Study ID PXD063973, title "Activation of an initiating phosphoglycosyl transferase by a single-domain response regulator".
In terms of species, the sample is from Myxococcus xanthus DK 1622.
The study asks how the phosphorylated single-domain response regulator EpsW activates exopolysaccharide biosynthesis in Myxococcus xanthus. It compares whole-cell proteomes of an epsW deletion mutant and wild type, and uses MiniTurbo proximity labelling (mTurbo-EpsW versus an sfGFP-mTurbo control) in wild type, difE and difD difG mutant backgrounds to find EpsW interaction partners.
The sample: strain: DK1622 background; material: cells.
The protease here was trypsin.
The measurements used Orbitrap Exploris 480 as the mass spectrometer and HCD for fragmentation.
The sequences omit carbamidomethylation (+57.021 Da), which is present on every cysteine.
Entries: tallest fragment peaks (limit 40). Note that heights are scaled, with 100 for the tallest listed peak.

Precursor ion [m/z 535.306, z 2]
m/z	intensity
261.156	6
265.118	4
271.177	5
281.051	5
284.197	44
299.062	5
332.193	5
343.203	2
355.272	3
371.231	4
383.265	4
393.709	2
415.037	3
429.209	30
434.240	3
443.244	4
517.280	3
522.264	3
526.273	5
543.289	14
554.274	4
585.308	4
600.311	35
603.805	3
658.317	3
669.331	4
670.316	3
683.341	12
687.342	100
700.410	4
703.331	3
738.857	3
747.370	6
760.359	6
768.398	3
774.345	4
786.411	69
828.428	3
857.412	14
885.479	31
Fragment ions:
261.156: y3 +GGK
332.193: y4 +A
543.289: y6 +PN
600.311: y7 +G
687.342: y8 +S
786.411: y9 +V
393.709: y9^2
885.479: y10 +V
443.244: y10^2
284.197: b3 +ALV
383.265: b4 +V
429.209: y5-17
669.331: y8-18
670.316: y8-17
768.398: y9-18
434.240: y10-18^2
355.272: a4
Best hit: ALVVSGPNAGGK 0.99
PTMs: none; Intensity explained: 77%; Bond coverage: 7 of 11; From protein: Endonuclease MutS2 (mutS2, Q1D4Q8); Neutral mass: 1068.597 Da; Residues the ladder does not order: A1-L2, P7-N8, G10-K12